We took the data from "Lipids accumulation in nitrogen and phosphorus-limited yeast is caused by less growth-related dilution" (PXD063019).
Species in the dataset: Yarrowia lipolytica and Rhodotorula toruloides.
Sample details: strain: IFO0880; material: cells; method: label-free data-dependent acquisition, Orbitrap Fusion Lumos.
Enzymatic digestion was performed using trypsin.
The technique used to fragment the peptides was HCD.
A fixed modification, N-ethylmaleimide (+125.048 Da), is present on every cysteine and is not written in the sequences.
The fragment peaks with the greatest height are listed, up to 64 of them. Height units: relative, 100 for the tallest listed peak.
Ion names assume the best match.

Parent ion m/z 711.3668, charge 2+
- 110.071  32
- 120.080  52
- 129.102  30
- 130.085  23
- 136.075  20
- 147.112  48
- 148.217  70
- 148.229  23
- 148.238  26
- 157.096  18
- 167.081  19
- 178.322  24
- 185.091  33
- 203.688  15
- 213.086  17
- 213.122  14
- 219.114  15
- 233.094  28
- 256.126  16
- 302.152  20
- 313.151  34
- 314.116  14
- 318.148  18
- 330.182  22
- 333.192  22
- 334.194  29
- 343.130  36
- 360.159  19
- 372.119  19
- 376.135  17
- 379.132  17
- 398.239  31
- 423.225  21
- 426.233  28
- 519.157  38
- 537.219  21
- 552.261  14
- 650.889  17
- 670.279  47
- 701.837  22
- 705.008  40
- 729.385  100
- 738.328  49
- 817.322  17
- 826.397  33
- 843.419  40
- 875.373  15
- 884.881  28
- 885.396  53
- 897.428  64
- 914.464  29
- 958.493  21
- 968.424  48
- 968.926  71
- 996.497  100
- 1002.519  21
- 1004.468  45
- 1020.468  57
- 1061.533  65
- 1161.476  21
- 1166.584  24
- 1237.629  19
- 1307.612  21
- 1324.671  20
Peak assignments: {"120.080": "imm(F)", "129.102": "y(1)-H2O", "130.085": "y(1)-NH3", "147.112": "y(1)", "157.096": "a(2)", "167.081": "b(2)-H2O", "185.091": "b(2)", "256.126": "b(3)", "313.151": "b(4)", "398.239": "a(5)", "426.233": "b(5)", "826.397": "y(8)", "897.428": "y(9)", "996.497": "y(10)", "1166.584": "y(12)", "1237.629": "y(13)", "1324.671": "y(14)"}
Top hit: PSAGIVATSFTAGDK (high)
PTMs: none | Molecular formula: C62H100N16O22 | Share of listed intensity explained: 29% | Bonds covered: 8 of 14 | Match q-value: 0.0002 | Precursor neutral mass: 1420.719 Da